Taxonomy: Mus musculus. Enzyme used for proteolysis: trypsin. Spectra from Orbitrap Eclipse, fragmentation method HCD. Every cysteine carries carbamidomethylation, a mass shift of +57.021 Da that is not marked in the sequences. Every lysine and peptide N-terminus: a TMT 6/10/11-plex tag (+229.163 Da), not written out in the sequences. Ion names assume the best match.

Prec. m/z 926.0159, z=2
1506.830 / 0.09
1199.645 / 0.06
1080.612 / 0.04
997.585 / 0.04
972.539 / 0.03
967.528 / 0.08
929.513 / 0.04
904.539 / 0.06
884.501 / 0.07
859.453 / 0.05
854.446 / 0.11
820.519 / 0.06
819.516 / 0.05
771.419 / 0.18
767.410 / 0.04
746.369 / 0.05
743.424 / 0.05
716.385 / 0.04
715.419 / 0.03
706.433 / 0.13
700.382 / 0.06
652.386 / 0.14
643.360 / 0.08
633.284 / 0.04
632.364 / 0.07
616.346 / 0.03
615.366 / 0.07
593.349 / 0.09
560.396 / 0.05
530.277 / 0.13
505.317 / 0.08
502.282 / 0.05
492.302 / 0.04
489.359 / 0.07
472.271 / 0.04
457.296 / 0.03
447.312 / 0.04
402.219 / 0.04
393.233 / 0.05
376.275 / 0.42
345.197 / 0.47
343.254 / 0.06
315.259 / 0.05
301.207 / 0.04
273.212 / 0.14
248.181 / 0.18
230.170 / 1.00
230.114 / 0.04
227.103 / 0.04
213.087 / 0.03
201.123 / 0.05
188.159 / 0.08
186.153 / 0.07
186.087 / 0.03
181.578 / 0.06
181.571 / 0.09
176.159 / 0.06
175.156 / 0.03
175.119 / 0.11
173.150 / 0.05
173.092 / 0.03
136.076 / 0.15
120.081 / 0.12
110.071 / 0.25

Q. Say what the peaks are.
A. y1 +K (376.28) | y2 +E (505.32) | y3 +F (652.39) | y4 +D (767.41) | y5 +S (854.45) | y6 +L (967.53) | y7 +I (1080.61) | y11 (1506.83) | b1 +N(+0.98) (345.20) | b2 +G (402.22) | b3 +Q (530.28) | b4 +L (643.36) | b5 +Q (771.42) | b6 +I (884.50) | b7 +L (997.59) | b9 +SD (1199.65) | a3 (502.28) | a4 (615.37) | a5 (743.42) | F immonium (120.08) | intact tag (230.17)

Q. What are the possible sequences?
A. N(+0.98)GQLQILSDFEK
Confidence: 99%

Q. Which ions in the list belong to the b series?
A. b1, b2, b3, b4, b5, b6, b7 and b9.

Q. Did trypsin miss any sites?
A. No, none.

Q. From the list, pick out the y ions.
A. y1, y2, y3, y4, y5, y6, y7 and y11.